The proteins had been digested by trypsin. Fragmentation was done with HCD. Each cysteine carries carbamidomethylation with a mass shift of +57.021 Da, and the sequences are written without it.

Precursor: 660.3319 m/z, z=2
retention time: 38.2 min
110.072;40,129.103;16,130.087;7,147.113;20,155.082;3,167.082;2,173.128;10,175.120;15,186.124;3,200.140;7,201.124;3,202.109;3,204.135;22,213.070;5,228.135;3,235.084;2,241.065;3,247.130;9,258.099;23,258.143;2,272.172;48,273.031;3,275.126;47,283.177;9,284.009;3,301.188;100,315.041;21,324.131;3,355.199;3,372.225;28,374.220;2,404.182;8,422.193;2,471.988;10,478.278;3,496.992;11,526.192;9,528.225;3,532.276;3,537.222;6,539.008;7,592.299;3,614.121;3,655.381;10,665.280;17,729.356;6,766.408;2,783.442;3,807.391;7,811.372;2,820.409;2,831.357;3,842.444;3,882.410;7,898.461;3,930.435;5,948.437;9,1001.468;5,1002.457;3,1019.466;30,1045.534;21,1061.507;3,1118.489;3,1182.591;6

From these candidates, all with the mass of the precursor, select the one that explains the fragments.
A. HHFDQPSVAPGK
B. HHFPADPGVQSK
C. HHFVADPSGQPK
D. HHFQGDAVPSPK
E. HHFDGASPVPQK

Which one? A, HHFDQPSVAPGK. Matched b and y fragment ions: 15 for A, 6 for B, 9 for C, 6 for D and 12 for E.

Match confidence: 99%
Ion assignments: 110.07 (imm(H)), 129.10 (y1-H2O), 130.09 (y1-NH3), 147.11 (y1), 155.08 (internal PG), 186.12 (y2-H2O), 204.14 (y2), 247.13 (a2), 258.14 (internal SVA), 275.13 (b2), 283.18 (y3-H2O), 301.19 (y3), 355.20 (y4-NH3), 372.23 (y4), 404.18 (b3-H2O), 422.19 (b3), 528.23 (internal HFDQ), 537.22 (b4), 655.38 (y7), 665.28 (b5), 766.41 (y8-NH3), 783.44 (y8), 831.36 (b7-H2O), 898.46 (y9), 948.44 (b8), 1001.47 (b9-H2O), 1019.47 (b9), 1045.53 (y10), 1182.59 (y11)